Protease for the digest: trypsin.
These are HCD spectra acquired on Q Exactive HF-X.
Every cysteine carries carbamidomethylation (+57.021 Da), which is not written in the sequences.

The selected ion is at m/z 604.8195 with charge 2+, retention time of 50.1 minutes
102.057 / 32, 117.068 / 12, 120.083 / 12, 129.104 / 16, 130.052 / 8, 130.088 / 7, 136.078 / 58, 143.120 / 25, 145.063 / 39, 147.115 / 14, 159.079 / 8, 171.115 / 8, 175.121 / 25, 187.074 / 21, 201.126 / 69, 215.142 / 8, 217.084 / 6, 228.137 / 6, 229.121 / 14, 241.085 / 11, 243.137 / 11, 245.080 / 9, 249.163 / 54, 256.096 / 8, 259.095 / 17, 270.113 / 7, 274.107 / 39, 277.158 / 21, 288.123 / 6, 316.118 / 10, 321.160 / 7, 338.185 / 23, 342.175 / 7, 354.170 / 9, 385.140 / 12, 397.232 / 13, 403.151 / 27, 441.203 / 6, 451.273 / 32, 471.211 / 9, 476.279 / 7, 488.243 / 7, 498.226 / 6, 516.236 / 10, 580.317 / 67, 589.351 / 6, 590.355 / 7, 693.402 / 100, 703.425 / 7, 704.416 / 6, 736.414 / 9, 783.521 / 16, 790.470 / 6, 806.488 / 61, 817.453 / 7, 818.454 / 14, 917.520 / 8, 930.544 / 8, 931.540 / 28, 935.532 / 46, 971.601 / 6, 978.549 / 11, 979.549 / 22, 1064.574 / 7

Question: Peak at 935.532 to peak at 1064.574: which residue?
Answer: Here the gap is 129.042, a match for glutamate (E) with its residue mass of 129.043.

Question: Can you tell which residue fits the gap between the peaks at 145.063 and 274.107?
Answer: The gap is 129.044, which matches glutamate (E), residue mass 129.043.

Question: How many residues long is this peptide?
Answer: 10 residues long.

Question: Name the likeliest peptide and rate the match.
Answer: SGEELLEIYR, 0.99

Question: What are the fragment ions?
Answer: 102.057 is immonium E; 117.068 is a2; 136.078 is immonium Y; 145.063 is b2; 159.079 is GE-CO internal; 175.121 is y1; 187.074 is GE internal; 215.142 is EL-CO internal; 241.085 is EE-H2O internal; 243.137 is EL internal; 249.163 is IY-CO internal; 256.096 is b3-H2O; 259.095 is EE internal; 274.107 is b3; 277.158 is IY internal; 316.118 is GEE internal; 321.160 is y2-NH3; 338.185 is y2; 385.140 is b4-H2O; 403.151 is b4; 451.273 is y3; 488.243 is a5; 498.226 is b5-H2O; 516.236 is b5; 580.317 is y4; 693.402 is y5; 806.488 is y6; 917.520 is y7-H2O; 935.532 is y7; 1064.574 is y8

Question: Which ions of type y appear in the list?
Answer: y1, y2, y3, y4, y5, y6, y7 and y8.